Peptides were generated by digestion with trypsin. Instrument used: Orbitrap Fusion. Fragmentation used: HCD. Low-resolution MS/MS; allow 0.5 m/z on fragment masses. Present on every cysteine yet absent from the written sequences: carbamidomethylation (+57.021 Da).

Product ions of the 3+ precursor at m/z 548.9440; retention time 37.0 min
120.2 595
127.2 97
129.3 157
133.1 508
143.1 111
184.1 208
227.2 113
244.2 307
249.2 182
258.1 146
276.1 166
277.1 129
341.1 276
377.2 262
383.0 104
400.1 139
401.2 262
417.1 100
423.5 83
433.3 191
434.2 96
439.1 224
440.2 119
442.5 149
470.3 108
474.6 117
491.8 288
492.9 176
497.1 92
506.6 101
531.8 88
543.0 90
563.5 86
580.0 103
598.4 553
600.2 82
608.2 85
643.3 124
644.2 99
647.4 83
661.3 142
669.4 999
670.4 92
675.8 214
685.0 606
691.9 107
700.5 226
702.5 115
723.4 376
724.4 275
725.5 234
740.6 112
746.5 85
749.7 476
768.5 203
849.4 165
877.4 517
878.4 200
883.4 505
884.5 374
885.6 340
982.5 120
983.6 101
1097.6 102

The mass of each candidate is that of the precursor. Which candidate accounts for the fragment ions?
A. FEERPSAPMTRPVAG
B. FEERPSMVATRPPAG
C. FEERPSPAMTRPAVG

The answer is B.

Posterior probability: 99%
Explained peaks: y3 244.2, y4 341.1, y6 598.4, y7 669.4, y8 768.5, y13(2+) 685.0, y14(2+) 749.7, b6 746.5, b7 877.4, a2 or y5(2+) 249.2, F immonium 120.2, y7 isotope 670.4, b7 isotope 878.4